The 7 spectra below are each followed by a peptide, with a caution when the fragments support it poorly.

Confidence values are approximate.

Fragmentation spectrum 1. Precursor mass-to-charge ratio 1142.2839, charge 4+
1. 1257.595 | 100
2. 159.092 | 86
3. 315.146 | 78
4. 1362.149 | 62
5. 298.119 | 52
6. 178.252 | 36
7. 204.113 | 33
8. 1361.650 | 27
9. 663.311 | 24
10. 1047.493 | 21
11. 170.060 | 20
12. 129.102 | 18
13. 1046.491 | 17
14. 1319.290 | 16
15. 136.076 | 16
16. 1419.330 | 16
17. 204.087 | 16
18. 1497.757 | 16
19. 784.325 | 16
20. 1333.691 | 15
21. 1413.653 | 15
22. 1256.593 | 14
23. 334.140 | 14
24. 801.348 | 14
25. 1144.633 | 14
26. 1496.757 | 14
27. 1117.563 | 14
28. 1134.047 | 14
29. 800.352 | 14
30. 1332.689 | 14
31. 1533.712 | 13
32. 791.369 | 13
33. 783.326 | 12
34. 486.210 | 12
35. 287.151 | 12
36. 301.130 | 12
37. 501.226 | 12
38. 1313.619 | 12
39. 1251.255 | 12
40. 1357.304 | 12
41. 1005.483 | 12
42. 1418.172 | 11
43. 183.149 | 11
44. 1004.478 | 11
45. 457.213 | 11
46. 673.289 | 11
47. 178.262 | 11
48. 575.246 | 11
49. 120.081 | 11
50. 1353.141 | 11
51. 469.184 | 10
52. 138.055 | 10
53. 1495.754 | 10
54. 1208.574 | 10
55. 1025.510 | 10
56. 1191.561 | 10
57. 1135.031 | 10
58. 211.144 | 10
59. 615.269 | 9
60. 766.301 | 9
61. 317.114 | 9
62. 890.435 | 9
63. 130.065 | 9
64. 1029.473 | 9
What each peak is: nothing assigned
Match: none found

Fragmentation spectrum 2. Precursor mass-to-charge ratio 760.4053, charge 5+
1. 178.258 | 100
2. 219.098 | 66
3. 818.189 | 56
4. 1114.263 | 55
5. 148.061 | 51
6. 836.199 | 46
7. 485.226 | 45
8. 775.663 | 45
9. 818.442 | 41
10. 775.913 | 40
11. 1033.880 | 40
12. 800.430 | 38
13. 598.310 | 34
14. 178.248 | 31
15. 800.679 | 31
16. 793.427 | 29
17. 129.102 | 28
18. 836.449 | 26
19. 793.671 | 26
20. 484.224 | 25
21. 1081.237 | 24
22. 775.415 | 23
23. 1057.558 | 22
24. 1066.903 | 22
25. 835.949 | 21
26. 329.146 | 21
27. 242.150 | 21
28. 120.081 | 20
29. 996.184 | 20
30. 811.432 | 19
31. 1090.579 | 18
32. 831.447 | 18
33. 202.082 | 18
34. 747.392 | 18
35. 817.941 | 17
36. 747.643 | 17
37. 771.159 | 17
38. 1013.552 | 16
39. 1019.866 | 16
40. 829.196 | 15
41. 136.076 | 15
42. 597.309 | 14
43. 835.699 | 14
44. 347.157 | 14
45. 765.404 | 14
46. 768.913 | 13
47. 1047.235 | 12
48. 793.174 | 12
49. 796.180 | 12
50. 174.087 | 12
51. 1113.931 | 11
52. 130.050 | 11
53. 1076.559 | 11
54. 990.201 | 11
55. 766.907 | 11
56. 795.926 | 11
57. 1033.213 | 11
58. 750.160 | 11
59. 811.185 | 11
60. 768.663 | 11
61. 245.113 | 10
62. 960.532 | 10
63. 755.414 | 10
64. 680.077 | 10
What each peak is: nothing assigned
Match: no peptide assigned

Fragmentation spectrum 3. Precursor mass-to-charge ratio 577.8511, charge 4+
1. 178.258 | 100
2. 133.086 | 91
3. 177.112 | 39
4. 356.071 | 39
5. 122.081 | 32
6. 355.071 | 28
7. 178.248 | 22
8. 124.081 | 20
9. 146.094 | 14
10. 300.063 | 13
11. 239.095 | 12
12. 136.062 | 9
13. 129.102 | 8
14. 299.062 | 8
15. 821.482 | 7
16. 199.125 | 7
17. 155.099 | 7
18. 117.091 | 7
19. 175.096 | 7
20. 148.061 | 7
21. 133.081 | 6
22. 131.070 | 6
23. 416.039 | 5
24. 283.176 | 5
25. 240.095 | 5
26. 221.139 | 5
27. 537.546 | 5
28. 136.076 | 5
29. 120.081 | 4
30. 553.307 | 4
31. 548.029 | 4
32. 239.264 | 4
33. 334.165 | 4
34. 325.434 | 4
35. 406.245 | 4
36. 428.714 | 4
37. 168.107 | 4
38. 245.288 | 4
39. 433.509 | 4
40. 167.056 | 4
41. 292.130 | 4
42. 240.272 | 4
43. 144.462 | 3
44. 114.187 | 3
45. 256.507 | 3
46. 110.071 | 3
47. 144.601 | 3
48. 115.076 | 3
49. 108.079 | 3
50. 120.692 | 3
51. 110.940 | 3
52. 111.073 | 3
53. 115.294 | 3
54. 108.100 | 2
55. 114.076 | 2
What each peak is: nothing assigned
Match: no peptide assigned

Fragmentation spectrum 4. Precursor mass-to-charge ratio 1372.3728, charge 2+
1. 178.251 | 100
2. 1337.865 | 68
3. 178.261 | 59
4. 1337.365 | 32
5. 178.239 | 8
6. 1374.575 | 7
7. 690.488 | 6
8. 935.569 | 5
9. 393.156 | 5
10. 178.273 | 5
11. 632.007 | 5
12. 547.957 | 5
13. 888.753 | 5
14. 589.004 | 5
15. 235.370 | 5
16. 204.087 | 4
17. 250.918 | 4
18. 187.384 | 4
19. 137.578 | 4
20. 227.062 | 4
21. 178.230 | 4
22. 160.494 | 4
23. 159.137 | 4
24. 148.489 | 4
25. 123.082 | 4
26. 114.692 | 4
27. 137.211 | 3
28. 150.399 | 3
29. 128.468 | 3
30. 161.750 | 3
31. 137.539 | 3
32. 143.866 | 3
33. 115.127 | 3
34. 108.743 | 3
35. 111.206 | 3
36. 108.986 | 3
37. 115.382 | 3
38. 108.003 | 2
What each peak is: nothing assigned
Match: unknown

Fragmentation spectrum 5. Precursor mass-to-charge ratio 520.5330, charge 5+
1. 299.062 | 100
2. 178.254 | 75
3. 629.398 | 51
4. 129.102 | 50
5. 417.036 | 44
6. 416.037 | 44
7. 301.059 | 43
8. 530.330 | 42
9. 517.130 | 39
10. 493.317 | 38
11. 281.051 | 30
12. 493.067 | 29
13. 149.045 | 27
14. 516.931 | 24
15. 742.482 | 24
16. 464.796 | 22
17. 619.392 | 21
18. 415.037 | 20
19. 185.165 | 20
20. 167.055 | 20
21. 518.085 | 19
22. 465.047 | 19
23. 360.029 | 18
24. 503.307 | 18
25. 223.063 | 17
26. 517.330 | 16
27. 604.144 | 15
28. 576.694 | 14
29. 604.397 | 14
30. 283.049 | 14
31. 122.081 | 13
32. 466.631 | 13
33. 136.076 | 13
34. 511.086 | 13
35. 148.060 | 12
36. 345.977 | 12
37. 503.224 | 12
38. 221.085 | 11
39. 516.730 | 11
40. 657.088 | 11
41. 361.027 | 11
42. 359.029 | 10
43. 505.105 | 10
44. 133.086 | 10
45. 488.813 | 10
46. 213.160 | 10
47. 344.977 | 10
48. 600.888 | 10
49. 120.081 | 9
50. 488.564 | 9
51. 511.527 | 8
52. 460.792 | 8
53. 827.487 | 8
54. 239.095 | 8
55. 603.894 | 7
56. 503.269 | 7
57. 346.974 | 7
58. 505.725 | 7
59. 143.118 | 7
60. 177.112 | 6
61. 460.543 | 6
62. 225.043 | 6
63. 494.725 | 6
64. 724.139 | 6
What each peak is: nothing assigned
Match: no confident match

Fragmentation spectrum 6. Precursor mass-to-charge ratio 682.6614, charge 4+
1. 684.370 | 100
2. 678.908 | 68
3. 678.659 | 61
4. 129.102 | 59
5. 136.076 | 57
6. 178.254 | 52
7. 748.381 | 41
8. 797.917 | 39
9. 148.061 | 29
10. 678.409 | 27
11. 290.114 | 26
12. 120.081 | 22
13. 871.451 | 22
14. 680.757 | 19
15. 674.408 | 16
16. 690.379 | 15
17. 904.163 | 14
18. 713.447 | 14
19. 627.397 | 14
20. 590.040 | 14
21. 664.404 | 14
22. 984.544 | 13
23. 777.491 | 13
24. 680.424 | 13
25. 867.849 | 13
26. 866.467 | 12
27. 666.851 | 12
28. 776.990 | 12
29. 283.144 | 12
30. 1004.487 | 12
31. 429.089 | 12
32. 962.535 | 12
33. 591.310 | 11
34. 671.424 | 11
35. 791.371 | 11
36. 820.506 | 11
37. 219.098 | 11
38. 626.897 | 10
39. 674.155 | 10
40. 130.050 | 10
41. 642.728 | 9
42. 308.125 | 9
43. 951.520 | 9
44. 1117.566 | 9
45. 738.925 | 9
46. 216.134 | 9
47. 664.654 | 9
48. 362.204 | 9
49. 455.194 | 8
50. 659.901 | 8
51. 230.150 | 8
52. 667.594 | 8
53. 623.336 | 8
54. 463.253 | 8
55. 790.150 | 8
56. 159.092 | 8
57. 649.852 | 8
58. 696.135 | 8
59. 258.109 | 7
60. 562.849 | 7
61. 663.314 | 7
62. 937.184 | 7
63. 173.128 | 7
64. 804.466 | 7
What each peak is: nothing assigned
Match: unassigned

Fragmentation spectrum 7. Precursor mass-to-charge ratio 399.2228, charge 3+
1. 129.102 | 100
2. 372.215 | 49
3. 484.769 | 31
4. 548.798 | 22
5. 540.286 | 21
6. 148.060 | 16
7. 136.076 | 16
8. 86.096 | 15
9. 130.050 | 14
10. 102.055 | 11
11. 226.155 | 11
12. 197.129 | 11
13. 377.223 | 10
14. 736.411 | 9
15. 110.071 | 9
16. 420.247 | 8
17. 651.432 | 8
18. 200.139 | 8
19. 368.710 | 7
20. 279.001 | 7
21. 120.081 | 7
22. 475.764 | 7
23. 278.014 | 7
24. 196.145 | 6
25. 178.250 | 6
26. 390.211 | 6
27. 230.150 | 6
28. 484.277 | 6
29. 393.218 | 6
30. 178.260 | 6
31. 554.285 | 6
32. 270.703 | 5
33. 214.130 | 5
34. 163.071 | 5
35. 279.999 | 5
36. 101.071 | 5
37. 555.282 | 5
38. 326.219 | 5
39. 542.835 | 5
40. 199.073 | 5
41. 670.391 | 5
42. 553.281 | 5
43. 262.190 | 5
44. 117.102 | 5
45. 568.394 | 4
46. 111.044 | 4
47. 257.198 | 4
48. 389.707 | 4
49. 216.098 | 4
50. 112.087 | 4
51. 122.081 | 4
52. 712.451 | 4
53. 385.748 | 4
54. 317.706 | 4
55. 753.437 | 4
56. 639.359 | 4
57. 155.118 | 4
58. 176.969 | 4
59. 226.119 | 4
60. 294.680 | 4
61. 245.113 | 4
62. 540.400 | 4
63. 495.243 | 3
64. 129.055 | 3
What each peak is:
ion	m/z
imm. Q	101.071
imm. E	102.055
imm. R-NH3	112.087
y1-H2O	130.050
y1	148.060
a2	200.139
y6-NH3 2+	368.710
y6 2+	377.223
prec-H2O 3+	393.218
y8-H2O 2+	475.764
y8 2+	484.769
y9 2+	548.798
y5-NH3	639.359
y6-NH3	736.411
y6	753.437
Match: VQSQPPRVRE
Reliability: high
Competing matches: -
Error: -0.3 ppm
Source protein: Ras GTPase-activating protein-binding protein 2 (G3BP2, Q9UN86)
Order not shown by the fragments: S3-Q4, P5-R9

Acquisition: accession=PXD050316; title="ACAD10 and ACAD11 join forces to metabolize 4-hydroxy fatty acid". Material from Homo sapiens was analysed. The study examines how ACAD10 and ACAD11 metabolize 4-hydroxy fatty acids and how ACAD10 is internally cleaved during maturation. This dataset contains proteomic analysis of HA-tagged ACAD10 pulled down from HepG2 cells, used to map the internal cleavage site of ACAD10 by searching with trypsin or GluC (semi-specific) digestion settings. HA/SBP-tagged ACAD10 affinity-purified from HepG2 lysate with anti-HA or streptavidin beads; S-Trap digestion with trypsin/LysC; nano-LC reversed-phase C18 gradient; Orbitrap Fusion Lumos DDA with HCD, Orbitrap MS1/MS2; Proteome Discoverer Sequest search. Conditions of this sample: material: cell lysate affinity pull-down; extract: anti-HA pull-down. Enzyme: Glu-C. Instrument: Orbitrap Fusion Lumos; fragmentation: HCD.